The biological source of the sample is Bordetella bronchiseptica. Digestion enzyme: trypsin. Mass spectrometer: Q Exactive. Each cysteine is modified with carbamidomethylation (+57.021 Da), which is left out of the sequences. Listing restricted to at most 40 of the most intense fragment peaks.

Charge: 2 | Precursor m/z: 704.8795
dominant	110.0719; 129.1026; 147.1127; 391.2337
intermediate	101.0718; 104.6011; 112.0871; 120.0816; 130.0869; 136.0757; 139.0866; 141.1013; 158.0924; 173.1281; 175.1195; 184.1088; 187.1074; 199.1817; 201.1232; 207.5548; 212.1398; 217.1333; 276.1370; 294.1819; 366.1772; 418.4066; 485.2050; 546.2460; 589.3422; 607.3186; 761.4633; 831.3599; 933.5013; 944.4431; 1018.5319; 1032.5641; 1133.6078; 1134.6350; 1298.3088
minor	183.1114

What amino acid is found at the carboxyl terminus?
Lysine [K].

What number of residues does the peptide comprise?
The peptide is 12 residues long.

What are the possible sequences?
M[Oxidation]KTVGDKLEPFK, high

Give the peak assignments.
y1-H2O	129.1026
y1	147.1127
y3	391.2337
b2-CH4SO	212.1398
b2	276.1370
y10	1133.6078
y9	1032.5641
y1-NH3	130.0869
y8	933.5013
b9	1018.5319
y6	761.4633
y2	294.1819
Imm-F	120.0816